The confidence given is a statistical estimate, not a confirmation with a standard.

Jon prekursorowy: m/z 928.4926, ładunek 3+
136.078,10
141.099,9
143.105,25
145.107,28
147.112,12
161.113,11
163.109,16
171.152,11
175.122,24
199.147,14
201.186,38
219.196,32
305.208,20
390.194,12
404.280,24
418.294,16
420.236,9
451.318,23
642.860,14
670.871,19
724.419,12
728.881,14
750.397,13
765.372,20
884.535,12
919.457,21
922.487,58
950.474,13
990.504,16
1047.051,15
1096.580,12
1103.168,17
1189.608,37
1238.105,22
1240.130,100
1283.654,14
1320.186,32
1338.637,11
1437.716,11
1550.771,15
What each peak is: 175.122 (y1), 884.535 (y9), 642.860 (y12^2), 728.881 (y14^2), 990.504 (y19^2), 1047.051 (y20^2), 1096.580 (y21^2), 1189.608 (y23^2), 750.397 (b12^2), 950.474 (b15^2), 922.487 (precursor-H2O^3)
Top candidate: [iTRAQ8plex]-TGEVISHVAEGDREDVNLAVAAAR (prob. 0.90)
Modifications: an iTRAQ 8-plex tag on the N-terminus; Calculated monoisotopic mass: 2782.4516 Da; Precursor error: +1.6 ppm; Explained intensity: 27%; Bonds covered: 8 of 23; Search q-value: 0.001; Residues whose order the peaks leave open: G2-E3, S6-E10, G11-D12, R13-D15, V16-A23

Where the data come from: The study covers Lupinus albus and Lupinus mutabilis. Sample details: material: embryonic axes; time: 96 h in vitro culture; medium: Heller medium. Proteins were cut into peptides with trypsin. Instrument of acquisition: Q Exactive.